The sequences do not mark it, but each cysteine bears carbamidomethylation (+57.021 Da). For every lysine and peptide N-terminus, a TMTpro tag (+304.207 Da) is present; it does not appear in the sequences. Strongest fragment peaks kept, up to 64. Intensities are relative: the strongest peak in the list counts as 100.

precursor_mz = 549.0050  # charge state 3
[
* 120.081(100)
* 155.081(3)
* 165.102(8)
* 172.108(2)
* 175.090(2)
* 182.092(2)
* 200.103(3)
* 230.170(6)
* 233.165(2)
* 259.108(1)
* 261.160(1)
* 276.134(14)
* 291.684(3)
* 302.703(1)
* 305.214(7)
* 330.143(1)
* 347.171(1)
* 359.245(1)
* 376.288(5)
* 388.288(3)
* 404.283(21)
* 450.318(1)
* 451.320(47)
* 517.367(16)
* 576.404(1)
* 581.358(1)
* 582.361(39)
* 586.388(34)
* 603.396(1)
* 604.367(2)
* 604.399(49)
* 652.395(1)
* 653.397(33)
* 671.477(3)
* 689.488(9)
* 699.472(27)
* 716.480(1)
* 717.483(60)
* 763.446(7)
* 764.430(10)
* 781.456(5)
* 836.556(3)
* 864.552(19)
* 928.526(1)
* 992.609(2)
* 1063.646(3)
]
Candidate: VISLFQAMK (near certain)
Modified residues: only the fixed ones
Chemical formula: C64[13C]14H131N13[15N]4O18S
Matched intensity: 93%
Cleavages seen: 8 of 8
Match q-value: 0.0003
Source protein: Plectin isoform X1 (LOC103048428, A0A9F3QTW4)
Protein positions: 4031-4039
Stretches of unproven order: none
Interpreted peaks: 120.081 immonium F; 717.483 b(4); 604.399 b(3); 451.320 y(1); 582.361 y(2); 586.388 b(3)-H2O; 653.397 y(3); 699.472 b(4)-H2O; 404.283 b(1); 864.552 b(5); 517.367 b(2); 276.134 int. FQ; 764.430 y(4)-NH3; 689.488 a(4); 305.214 cleaved tag; 763.446 y(4)-H2O; 376.288 a(1); 781.456 y(4); 836.556 a(5); 1063.646 b(7); 200.103 int. QA; 291.684 y(2)^2; 172.108 int. QA-CO; 992.609 b(6); 233.165 int. LF-CO; 576.404 a(3); 347.171 int. FQA; 261.160 int. LF; 928.526 y(5)

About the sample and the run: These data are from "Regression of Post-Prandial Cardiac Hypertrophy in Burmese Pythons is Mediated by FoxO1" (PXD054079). Source species: Python bivittatus. Conditions of this sample: material: heart ventricle tissue; mixed: pooled feeding timepoints (TMT multiplex). Peptides were produced with trypsin as the protease. The mass spectrometer was Q Exactive HF-X. Note that fragments of known charge are reported as if singly charged.